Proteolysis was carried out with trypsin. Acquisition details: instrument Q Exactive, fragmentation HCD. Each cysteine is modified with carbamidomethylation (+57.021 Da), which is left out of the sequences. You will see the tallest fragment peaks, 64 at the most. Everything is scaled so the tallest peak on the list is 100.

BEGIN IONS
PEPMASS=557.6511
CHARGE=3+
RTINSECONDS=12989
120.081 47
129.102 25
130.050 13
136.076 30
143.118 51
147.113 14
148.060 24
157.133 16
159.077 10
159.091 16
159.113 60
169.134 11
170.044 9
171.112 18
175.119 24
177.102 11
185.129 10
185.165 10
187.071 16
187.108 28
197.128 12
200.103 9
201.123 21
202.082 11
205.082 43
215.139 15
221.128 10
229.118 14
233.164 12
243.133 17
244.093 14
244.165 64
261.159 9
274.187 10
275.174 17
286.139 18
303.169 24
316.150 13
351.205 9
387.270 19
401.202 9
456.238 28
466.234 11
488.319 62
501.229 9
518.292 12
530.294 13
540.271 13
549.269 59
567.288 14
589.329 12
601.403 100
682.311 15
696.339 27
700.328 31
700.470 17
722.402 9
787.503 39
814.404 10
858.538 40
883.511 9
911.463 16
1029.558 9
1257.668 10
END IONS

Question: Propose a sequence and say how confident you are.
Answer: SVDQAQALASVITLVR (0.99)

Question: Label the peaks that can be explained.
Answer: 175.119: y1+, 274.187: y2+, 387.270: y3+, 488.319: y4+, 601.403: y5+, 700.470: y6+, 787.503: y7+, 858.538: y8+, 187.108: b2+, 501.229: b5+, 700.328: b7+, 682.311: b7-H2O+, 159.113: a2+

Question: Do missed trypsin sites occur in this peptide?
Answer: No missed sites.

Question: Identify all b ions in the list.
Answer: b2, b5 and b7.

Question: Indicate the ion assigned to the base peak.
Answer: The ion observed at m/z 601.403 is y5+. It represents the last 5 residues (ITLVR), charge 1+.